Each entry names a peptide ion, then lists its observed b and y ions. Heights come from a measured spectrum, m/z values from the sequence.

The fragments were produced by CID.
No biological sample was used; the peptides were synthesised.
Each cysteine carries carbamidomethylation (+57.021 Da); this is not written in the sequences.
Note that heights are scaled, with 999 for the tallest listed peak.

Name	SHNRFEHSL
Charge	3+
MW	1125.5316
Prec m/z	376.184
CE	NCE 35
Mass  Rel. Int.  Ion
498.226  999  b8^2
454.710  934  b7^2
451.728  635  y7^2
225.098  293  b2
219.134  206  y2
386.180  148  b6^2
520.257  81  y8^2
771.353  79  b6
132.102  53  y1
248.125  50  b4^2
321.659  24  b5^2
110.071  23  imm. H
356.193  16  y3
485.235  15  y4
632.304  12  y5
642.311  11  b5
495.242  8  b4
243.121  8  y4^2
178.600  4  y3^2
316.656  1  y5^2
902.448  1  y7
113.053  1  b2^2
788.405  1  y6
908.412  1  b7

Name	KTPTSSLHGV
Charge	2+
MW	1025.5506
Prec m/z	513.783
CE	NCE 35
Mass  Rel. Int.  Ion
797.415  999  y8
426.732  313  b8^2
898.463  264  y9
399.211  238  y8^2
449.735  224  y9^2
455.243  166  b9^2
230.150  145  b2
312.167  104  y3
715.398  83  b7
599.315  52  y6
700.362  44  y7
852.457  29  b8
425.251  16  y4
175.108  12  y2
909.479  11  b9
428.250  10  b4
602.314  5  b6
350.685  3  y7^2
327.203  2  b3
300.161  2  y6^2
358.203  1  b7^2
258.145  1  b5^2
512.283  1  y5

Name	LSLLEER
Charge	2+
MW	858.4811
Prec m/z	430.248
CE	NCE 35
Mass  Rel. Int.  Ion
659.372  999  y5
546.288  731  y4
201.123  323  b2
330.190  281  y5^2
746.404  245  y6
314.207  187  b3
304.162  142  y2
175.119  103  y1
373.706  33  y6^2
556.334  33  b5
685.377  22  b6
433.204  21  y3
273.648  5  y4^2